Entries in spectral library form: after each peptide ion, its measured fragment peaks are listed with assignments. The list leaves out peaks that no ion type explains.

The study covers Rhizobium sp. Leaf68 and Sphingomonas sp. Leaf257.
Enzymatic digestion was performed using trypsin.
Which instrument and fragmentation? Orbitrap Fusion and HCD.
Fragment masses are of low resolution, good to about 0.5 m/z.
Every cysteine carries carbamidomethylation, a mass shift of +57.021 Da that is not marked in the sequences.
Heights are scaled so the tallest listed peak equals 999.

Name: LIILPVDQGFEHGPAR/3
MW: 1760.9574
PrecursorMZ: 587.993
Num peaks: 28
175.04 36 y1+
199.18 531 a2+
227.16 498 b2+
312.17 100 a3+
340.26 182 b3+
343.17 39 y3+
400.23 124 y4+
401.18 14 y4+ M+1
425.33 32 a4+
437.33 165 y12+++
453.36 16 b4+
499.80 63 y9++
537.33 119 y5+
538.30 17 y5+ M+1
557.38 217 y10++
606.89 115 y11++
646.33 51 y12-H2O++
655.34 999 y12++
666.35 66 y6+
711.83 167 y13++
768.55 76 y14++
813.46 41 y7+
870.45 140 y8+
871.39 36 y8+ M+1
998.54 66 y9+
999.57 21 y9+ M+1
1113.50 81 y10+
1114.55 19 y10+ M+1
ID confidence: 99%

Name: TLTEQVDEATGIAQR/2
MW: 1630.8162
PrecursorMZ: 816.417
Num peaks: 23
175.11 280 y1+
187.12 454 a2+
197.13 142 b2-H2O+
215.19 500 b2+
298.18 126 b3-H2O+
303.17 227 y2+
316.06 160 b3+
374.22 565 y3+
487.29 138 y4+
526.31 131 y5-H2O+
544.35 713 y5+
555.27 304 b5-H2O+
645.29 474 y6+
654.29 155 b6-H2O+
672.47 162 b6+
716.39 665 y7+
717.40 153 y7+ M+1
770.46 137 b7-NH3+
845.48 321 y8+
846.40 127 y8+ M+1
960.51 999 y9+
961.38 170 y9+ M+1
1059.56 412 y10+
ID confidence: 99%